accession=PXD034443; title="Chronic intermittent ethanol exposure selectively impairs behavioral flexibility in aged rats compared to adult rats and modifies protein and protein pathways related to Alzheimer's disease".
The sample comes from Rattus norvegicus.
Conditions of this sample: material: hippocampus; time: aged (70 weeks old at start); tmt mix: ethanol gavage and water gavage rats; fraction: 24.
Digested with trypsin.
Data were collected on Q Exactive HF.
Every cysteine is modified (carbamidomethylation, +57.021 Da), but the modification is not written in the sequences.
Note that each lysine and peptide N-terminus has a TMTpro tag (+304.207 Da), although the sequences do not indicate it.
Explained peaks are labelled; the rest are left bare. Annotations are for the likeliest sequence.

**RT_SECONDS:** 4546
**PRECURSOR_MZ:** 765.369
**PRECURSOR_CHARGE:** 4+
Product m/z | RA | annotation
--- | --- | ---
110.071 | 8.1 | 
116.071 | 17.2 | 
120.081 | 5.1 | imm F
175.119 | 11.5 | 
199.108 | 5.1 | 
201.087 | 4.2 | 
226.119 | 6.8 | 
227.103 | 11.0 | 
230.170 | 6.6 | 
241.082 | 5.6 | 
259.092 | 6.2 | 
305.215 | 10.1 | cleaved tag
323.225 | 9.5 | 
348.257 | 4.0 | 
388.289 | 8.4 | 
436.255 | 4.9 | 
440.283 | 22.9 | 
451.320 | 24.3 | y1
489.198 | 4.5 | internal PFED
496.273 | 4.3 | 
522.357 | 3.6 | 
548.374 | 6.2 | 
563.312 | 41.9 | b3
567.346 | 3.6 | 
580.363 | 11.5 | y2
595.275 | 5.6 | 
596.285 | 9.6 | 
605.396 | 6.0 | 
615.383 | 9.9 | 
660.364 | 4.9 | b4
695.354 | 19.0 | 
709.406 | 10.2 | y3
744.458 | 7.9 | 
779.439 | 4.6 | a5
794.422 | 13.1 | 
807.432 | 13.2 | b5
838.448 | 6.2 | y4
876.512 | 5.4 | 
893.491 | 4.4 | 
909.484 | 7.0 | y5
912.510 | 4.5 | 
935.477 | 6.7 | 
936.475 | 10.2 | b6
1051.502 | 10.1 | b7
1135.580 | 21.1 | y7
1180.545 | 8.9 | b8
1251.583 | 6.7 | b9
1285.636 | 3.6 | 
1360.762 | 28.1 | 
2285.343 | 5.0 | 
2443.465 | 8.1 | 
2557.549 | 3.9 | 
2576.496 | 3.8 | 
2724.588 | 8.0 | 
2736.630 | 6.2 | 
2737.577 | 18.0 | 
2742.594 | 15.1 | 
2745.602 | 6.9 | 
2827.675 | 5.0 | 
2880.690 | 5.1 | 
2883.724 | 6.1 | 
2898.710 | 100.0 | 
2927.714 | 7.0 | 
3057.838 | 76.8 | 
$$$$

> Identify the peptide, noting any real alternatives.
1) GSNPFEDEAEEELATPEAEEEK: 0.99

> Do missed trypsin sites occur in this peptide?
None were missed.